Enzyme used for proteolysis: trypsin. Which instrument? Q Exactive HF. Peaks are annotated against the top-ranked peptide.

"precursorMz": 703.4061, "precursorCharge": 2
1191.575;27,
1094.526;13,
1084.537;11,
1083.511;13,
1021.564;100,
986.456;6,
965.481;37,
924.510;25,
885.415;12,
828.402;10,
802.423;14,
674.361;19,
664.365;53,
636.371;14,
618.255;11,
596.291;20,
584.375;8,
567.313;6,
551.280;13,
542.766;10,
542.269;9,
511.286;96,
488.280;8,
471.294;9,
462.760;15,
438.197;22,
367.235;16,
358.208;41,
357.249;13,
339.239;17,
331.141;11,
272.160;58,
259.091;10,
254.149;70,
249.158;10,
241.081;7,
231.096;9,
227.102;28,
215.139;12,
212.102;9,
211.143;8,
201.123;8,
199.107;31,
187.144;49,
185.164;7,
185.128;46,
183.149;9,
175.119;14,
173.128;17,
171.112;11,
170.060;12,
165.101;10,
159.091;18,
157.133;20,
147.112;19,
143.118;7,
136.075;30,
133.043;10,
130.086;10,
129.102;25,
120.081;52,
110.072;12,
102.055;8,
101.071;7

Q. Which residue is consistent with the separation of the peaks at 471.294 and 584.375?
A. A difference of 113.081 is observed; it matches leucine or isoleucine (L/I), residue mass 113.084.

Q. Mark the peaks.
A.
y1 147.112
y3 358.208
y4 471.294
y5 584.375
y9 924.510
y9^2+ 462.760
y10 1021.564
y10^2+ 511.286
b2 185.128
b3 272.160
y1-H2O 129.102
y1-NH3 130.086
b3-H2O 254.149
b4-H2O 367.235
a2 157.133
PPAGD internal 438.197
PPAGDI internal 551.280
PAGDIL internal 567.313

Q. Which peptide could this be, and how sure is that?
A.
  LASLPPAGDILPNK | 0.99

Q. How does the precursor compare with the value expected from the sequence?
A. The error is 0.0 ppm relative to the theoretical m/z of 703.4061.

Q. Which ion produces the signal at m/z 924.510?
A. m/z 924.510 is labelled y9, which refers to the last 9 residues (PAGDILPNK), charge 1+.

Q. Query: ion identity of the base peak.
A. The ion y10 accounts for m/z 1021.564: the last 10 residues (PPAGDILPNK), charge 1+.